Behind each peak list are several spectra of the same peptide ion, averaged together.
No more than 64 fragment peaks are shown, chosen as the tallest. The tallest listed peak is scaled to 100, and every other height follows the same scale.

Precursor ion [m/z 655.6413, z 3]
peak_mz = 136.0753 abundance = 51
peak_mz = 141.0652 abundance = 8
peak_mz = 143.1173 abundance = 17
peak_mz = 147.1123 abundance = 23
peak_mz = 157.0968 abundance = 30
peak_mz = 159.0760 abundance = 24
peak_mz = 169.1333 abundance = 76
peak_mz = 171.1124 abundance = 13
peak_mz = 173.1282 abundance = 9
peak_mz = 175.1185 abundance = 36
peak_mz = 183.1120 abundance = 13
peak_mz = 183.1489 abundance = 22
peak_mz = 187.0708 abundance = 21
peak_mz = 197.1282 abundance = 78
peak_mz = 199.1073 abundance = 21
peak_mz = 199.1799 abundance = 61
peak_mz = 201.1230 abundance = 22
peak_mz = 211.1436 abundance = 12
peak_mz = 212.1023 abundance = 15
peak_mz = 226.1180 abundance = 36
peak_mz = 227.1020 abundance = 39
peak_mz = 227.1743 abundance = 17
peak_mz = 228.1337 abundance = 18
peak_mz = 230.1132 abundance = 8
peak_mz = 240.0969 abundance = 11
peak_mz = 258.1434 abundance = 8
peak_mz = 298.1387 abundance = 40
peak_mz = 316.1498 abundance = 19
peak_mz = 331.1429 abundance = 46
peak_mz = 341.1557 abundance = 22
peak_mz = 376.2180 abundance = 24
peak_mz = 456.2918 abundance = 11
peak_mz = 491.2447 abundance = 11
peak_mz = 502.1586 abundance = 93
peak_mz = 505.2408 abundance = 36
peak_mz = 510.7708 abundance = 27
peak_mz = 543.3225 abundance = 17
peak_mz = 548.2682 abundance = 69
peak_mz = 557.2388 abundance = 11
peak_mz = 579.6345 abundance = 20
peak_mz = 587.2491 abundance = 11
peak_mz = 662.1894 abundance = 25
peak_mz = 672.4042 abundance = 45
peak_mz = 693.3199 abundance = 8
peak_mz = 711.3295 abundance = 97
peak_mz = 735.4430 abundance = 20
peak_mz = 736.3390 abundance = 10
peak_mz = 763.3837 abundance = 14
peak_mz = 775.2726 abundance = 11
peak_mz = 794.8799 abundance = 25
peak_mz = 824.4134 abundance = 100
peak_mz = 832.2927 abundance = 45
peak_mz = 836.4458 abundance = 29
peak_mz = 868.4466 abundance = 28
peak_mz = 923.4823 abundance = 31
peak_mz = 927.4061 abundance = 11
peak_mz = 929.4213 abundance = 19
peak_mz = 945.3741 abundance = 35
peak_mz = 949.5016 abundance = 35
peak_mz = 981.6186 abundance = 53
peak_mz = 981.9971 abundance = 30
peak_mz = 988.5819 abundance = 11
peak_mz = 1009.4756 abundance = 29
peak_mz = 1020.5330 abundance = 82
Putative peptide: VAC[Carbamidomethyl]PEC[Carbamidomethyl]DIPVIYGDTQK (firm)
Theoretical neutral mass: 1963.9019 Da; Share of listed intensity explained: 41%; Bond coverage: 12 of 16; Source protein: Penicillin-binding protein 1A (mrcA, P02918); Location: 610-626; Organism: Escherichia coli; Order not shown by the fragments: V1-A2, P4-E5, C6-D7, T15-Q16
Assigned peaks:
136.0753 → Imm-Y
143.1173 → a_2
147.1123 → y_1
171.1124 → b_2
258.1434 → y_2-NH3
331.1429 → b_3
376.2180 → y_3
491.2447 → y_4
502.1586 → internal-PEC[Carbamidomethyl]D
510.7708 → y_9++
548.2682 → y_5
557.2388 → b_5
693.3199 → y_6-H2O
711.3295 → y_6
824.4134 → y_7
832.2927 → b_7
923.4823 → y_8
945.3741 → b_8
1020.5330 → y_9

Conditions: Taxon: Escherichia coli. Fragmentation type: HCD.